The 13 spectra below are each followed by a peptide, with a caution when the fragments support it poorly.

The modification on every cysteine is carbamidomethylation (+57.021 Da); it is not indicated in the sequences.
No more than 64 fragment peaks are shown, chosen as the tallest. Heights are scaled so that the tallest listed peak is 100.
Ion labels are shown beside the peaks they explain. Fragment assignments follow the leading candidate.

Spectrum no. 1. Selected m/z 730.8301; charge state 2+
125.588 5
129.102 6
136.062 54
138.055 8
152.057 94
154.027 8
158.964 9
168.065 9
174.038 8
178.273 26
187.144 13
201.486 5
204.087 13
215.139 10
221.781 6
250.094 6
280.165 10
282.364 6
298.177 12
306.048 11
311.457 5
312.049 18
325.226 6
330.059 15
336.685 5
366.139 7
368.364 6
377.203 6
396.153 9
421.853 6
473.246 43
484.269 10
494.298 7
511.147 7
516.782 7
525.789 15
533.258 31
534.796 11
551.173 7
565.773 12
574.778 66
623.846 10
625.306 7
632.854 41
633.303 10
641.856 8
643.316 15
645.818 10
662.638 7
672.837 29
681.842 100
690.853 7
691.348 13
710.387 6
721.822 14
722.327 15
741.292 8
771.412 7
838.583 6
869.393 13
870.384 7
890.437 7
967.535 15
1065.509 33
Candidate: no peptide assigned

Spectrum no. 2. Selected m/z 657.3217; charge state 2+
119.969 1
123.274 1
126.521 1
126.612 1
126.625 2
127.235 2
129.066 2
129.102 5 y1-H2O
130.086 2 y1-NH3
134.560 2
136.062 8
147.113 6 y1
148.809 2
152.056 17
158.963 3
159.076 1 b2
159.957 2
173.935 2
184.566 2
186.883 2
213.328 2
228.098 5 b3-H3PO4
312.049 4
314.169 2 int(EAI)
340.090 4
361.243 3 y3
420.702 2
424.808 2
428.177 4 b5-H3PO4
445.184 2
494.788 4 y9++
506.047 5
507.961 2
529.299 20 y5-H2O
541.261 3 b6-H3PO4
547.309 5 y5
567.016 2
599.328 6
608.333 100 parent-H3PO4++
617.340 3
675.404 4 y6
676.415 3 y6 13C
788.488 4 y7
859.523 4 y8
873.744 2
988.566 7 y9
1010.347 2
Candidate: SAS[Phospho]EAIKGETLK
Probability correct: 95%

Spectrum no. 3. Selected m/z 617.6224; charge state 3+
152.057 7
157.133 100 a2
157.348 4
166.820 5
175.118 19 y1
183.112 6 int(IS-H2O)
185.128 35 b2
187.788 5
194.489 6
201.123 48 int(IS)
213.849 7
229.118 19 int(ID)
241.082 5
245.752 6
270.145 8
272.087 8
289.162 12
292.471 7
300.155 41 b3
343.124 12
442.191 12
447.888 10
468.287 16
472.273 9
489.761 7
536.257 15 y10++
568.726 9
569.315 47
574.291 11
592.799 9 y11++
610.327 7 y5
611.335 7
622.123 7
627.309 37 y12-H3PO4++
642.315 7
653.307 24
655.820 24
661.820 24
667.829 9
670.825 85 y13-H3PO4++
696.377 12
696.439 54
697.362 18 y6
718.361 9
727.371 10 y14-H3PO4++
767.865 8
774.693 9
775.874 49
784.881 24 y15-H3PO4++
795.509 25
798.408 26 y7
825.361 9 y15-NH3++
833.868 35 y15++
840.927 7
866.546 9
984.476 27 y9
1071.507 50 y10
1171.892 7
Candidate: AIDISS[Phospho]LSGETSSGYKR
Probability correct: 85%
Other contenders: AIDIS[Phospho]SLSGETSSGYKR (confidence 10%)

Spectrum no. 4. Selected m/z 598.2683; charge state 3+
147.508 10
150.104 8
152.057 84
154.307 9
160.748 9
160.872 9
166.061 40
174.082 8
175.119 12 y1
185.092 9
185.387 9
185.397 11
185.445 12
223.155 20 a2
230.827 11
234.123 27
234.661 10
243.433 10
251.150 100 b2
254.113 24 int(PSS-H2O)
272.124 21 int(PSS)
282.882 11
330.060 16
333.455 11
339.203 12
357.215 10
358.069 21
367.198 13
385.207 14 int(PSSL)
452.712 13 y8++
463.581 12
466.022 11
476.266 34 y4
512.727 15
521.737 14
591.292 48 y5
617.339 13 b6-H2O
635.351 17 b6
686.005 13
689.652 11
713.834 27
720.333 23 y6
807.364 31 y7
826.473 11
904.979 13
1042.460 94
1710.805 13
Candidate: IHPSSLSS[Phospho]PSEDGMLR
Probability correct: 70%
Other contenders: IHPSSLS[Phospho]SPSEDGMLR (confidence 25%)

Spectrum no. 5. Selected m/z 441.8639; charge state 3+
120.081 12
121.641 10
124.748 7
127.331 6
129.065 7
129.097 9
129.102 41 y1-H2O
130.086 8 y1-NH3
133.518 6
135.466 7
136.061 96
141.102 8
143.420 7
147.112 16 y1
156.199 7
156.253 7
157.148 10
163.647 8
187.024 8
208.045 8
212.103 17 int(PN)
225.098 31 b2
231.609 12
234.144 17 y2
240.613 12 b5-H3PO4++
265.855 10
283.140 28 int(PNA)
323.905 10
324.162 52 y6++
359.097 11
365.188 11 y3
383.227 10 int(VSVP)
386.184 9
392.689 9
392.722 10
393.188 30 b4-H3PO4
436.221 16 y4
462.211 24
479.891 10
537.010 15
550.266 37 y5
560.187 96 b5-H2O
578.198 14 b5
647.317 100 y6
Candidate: HSS[Phospho]VSVPNAMSK
Probability correct: 85%
Other contenders: HS[Phospho]SVSVPNAMSK (confidence 5%)

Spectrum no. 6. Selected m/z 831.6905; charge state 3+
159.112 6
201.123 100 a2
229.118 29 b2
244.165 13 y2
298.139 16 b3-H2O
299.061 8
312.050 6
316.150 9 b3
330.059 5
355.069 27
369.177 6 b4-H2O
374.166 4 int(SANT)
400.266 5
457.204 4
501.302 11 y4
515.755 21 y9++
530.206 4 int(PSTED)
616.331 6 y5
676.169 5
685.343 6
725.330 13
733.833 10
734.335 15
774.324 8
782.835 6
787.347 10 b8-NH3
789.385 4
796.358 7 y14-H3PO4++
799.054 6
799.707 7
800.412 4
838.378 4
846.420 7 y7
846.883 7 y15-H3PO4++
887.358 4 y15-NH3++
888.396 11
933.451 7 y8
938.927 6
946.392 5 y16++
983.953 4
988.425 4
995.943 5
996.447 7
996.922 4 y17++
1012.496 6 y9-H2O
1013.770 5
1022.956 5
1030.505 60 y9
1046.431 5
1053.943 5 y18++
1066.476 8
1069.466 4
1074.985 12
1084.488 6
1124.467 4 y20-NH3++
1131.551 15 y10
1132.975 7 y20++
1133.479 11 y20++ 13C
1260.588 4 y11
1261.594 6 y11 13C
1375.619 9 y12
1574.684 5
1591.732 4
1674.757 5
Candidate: DISANTTTS[Phospho]FDETPSTEDEKPK
Probability correct: 95%

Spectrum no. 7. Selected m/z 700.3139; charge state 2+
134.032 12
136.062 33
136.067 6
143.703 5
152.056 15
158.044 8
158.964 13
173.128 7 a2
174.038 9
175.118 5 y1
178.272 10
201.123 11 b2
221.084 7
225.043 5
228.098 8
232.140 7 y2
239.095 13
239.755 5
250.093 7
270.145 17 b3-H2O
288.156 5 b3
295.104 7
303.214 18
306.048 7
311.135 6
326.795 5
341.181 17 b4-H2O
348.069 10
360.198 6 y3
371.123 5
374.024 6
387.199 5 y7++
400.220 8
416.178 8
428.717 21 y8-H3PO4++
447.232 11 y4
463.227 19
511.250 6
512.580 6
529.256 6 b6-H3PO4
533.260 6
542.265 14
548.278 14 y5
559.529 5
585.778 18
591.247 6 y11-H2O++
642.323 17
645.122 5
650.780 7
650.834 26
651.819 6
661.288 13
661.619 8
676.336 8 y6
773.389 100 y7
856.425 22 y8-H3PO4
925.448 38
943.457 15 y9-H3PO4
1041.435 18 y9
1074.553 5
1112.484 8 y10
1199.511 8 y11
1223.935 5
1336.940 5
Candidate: ISSAST[Phospho]PQTSQGR
Probability correct: 98%

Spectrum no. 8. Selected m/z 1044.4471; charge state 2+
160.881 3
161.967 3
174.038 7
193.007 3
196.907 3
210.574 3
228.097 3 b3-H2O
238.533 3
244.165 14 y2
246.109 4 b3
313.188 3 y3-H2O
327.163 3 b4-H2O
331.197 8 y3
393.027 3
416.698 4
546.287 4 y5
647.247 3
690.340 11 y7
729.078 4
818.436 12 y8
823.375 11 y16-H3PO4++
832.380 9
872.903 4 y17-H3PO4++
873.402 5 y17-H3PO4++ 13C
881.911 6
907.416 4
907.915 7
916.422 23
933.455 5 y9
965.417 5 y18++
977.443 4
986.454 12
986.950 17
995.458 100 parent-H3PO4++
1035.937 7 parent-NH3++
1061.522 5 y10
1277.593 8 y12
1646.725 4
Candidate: SASVGS[Phospho]NQSEQDKGSSQSPK
Probability correct: 70%
Other contenders: SAS[Phospho]VGSNQSEQDKGSSQSPK (confidence 25%)

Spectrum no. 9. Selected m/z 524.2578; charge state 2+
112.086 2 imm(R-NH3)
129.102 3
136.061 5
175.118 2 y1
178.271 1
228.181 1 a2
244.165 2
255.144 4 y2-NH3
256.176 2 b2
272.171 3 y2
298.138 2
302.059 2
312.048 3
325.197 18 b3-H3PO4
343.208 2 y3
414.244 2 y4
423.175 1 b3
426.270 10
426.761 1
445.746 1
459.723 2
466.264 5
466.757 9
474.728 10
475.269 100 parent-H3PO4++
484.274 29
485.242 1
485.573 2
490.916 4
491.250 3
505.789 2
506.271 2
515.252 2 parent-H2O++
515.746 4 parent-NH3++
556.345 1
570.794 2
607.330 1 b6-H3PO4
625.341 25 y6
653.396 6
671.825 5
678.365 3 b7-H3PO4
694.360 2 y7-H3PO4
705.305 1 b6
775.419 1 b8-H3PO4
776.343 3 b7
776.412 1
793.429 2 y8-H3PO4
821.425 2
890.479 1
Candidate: RVS[Phospho]PNAAPR
Probability correct: 99%

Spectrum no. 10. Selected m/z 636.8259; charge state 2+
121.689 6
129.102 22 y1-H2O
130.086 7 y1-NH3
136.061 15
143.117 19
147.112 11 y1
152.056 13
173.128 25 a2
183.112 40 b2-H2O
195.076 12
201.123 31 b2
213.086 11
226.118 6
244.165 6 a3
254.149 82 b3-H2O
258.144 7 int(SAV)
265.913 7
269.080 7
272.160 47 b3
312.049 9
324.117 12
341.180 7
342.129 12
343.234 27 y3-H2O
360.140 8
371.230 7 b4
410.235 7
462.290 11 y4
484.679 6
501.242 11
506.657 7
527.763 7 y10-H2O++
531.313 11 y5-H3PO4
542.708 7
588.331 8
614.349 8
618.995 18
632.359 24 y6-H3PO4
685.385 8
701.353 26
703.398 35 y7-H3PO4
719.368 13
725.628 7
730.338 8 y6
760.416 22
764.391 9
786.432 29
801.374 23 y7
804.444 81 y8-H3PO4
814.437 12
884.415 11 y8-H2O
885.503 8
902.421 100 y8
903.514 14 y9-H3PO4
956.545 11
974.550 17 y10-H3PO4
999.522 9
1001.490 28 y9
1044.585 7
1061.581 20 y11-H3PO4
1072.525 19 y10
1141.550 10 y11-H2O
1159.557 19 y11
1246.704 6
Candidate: ISAVTATS[Phospho]TTIK
Probability correct: 70%
Other contenders: ISAVTATSTT[Phospho]IK (confidence 20%); ISAVTAT[Phospho]STTIK (confidence 5%)

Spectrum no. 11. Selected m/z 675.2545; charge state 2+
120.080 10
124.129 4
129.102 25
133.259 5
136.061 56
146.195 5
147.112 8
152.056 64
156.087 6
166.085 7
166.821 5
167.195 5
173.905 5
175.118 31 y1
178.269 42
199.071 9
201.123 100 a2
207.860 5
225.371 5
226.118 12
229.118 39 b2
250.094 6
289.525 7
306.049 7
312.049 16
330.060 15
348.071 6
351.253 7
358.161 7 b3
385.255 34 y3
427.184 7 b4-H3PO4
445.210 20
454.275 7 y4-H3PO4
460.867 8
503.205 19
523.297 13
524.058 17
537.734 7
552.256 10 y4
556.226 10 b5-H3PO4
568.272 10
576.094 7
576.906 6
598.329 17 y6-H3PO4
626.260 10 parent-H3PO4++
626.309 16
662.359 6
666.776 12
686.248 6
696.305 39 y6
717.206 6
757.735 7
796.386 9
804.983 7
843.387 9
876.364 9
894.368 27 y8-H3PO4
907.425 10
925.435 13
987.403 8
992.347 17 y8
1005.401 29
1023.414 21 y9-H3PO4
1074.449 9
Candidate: DLES[Phospho]EGSS[Phospho]PIR
Probability correct: 98%

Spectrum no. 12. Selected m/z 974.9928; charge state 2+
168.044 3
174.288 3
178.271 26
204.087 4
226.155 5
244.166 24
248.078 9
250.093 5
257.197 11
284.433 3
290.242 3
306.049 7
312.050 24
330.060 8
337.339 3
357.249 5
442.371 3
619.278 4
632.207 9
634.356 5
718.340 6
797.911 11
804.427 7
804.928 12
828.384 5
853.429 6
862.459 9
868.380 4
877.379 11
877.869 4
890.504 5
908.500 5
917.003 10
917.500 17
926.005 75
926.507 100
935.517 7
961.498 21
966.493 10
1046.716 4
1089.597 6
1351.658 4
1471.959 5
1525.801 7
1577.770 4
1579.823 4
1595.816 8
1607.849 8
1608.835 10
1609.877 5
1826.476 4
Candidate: no reliable match

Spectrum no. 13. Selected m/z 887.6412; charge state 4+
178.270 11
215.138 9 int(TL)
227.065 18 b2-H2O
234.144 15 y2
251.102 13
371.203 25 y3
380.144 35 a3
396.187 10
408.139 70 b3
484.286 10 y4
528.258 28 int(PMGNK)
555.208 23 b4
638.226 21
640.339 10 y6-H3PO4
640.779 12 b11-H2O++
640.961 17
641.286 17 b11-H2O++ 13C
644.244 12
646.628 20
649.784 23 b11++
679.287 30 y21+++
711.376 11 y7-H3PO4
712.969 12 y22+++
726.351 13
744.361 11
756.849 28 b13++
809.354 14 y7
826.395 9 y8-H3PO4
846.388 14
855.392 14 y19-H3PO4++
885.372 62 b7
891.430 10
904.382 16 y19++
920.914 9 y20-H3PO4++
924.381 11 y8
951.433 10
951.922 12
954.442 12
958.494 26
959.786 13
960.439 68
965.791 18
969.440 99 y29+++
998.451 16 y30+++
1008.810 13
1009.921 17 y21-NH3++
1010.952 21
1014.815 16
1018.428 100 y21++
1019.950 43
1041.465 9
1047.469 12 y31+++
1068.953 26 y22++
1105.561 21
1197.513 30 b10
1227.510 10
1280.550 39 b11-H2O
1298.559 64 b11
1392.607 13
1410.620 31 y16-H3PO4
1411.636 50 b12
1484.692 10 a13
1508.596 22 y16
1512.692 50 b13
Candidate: [Acetyl]-SDYFSSRPSQTLTPMGNKPSGGGGGDDASS[Phospho]IHSK
Probability correct: 60%
Other contenders: [Acetyl]-SDYFSSRPSQTLTPMGNKPSGGGGGDDAS[Phospho]SIHSK (confidence 40%)

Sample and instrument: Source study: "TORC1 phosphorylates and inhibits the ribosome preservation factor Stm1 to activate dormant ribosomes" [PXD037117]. Organisms in this study: Saccharomyces cerevisiae and Homo sapiens. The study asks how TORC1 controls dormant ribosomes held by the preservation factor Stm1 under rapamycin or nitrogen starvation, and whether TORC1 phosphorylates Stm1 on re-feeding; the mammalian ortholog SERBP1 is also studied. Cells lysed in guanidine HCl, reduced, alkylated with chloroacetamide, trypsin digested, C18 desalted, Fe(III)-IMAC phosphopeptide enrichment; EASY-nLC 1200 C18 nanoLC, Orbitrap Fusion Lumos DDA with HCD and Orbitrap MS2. Acquisition instrument: Orbitrap Fusion Lumos.